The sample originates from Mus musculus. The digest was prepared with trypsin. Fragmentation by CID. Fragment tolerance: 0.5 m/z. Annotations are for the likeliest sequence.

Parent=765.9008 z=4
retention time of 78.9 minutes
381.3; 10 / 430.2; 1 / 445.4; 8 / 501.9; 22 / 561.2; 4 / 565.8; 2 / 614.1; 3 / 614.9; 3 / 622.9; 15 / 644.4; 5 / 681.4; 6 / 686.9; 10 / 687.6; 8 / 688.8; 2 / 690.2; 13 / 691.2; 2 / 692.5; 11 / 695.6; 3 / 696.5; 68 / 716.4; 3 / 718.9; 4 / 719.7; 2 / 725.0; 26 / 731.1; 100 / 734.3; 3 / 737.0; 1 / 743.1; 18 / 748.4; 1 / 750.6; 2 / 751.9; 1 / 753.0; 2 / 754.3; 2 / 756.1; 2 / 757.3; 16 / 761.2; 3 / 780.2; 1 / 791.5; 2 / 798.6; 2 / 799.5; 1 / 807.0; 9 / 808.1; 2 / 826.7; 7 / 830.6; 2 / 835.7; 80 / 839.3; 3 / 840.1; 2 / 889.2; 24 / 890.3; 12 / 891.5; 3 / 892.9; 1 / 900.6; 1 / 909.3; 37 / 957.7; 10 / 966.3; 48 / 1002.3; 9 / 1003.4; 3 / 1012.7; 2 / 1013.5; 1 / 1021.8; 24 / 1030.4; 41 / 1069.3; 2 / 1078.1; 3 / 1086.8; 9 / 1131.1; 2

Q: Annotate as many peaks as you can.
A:
y(15)^2 835.7
b(10)^2 696.5
y(17)^2 966.3
y(18)^2 1030.4
y(16)^2 909.3
y(19)^3 or b(11)^2 725.0
b(6) 889.2
b(7)^2 501.9
b(5)-H2O or y(13)^2 743.1
b(9)^2 622.9
b(4) 690.2
b(6)+i 890.3
y(12)^2 692.5
y(18)^3 686.9
b(5)^2 381.3
y(19)^2 1086.8
b(7) 1002.3
y(14)^2 807.0
b(3) 561.2
b(5) 761.2
b(7)+i 1003.4
b(13)^2 839.3
b(4)+i 691.2

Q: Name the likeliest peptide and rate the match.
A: [+229.1629]-EAMEAQIQNFGQTPSQLLIEPHPPR, 99%

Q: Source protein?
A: Neurobeachin (Nbea, Q9EPN1), residues 2529 to 2553.